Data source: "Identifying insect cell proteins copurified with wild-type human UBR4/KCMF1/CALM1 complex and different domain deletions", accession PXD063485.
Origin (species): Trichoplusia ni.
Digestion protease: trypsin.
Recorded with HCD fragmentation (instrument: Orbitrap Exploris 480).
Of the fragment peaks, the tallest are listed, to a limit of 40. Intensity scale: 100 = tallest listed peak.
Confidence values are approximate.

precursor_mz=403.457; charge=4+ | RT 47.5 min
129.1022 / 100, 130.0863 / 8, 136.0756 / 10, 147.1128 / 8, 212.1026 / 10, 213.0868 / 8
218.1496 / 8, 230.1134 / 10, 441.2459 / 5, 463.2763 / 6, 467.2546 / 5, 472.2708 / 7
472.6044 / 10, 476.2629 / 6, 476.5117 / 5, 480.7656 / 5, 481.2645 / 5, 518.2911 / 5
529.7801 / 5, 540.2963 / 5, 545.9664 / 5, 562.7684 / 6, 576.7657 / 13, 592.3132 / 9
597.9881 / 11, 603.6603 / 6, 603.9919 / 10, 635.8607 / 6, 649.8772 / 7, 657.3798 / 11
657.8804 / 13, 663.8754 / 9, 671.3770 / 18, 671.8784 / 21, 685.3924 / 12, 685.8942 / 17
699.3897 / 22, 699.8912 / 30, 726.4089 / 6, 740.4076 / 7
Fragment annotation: 147.1128 y1 +K; 218.1496 y2 +A; 467.2546 y8(2+); 129.1022 y1-H2O; 130.0863 y1-NH3; 136.0756 Imm-Y
What it could be:
#1 [+57.0215]-GERFMERYAPVAK - 30%
Observed mass: 1609.799 Da